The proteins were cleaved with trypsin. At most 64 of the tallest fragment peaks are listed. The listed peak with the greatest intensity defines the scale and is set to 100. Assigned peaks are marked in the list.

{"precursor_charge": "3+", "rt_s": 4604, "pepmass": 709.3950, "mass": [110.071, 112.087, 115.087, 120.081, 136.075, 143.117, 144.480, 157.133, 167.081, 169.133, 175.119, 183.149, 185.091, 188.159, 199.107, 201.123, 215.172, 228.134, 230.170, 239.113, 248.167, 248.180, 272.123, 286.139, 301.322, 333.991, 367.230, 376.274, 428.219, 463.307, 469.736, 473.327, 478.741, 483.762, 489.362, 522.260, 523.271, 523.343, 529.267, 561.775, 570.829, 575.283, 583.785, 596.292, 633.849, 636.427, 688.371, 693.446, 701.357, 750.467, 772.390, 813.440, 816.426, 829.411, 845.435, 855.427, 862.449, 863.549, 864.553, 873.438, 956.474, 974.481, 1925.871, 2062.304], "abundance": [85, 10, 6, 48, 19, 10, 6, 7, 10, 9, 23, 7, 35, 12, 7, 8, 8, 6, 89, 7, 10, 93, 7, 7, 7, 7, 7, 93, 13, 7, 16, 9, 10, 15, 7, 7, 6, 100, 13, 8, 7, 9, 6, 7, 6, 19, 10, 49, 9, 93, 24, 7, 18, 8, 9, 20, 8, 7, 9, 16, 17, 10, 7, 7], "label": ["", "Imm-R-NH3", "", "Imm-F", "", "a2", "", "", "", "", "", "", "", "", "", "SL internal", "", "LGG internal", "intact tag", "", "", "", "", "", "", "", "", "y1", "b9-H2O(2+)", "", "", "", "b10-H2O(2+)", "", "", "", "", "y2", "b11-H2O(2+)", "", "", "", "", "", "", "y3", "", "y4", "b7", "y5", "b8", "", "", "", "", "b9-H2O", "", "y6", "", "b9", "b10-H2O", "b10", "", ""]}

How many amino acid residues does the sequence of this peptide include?
19 amino acid residues.

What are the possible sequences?
GIRDATSATTTTSLGGLFK[TMT6plex] - 99%

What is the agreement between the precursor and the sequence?
Referenced to the computed m/z of 709.3933, the error is +2.3 ppm.